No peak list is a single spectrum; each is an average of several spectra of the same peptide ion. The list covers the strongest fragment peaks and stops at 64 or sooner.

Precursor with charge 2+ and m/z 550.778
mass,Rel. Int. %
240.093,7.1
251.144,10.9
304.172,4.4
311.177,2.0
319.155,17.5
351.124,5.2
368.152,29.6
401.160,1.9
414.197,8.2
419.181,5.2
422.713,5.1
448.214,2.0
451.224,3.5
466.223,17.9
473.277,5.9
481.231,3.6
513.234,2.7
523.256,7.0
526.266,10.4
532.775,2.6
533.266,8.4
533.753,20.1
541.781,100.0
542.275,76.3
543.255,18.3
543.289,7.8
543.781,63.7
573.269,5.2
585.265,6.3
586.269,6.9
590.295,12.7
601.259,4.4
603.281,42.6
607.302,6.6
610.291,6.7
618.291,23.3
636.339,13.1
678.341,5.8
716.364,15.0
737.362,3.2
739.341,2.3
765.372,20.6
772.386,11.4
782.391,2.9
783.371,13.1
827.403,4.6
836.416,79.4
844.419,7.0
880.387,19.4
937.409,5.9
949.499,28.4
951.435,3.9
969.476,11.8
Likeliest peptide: QQQIHFN[+0.9840]GK [99%]
Modified residues: deamidation on N7
Theoretical neutral mass: 1099.5411 Da
Backbone bonds with an ion: 5 of 8
Annotated peaks: 240.093 = b2-NH3 | 251.144 = int. IH | 319.155 = y3 | 368.152 = b3-NH3 | 414.197 = y7-NH3++ | 422.713 = y7++ | 448.214 = y4-H2O | 466.223 = y4 | 481.231 = b4-NH3 | 513.234 = int. IHFN[+0.9840] | 526.266 = int. QIHF | 603.281 = y5 | 618.291 = b5-NH3 | 716.364 = y6 | 782.391 = b6 | 844.419 = y7 | 880.387 = b7-NH3 | 937.409 = b8-NH3

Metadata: Material from Zea mays was analysed. The experiment used CID for fragmentation.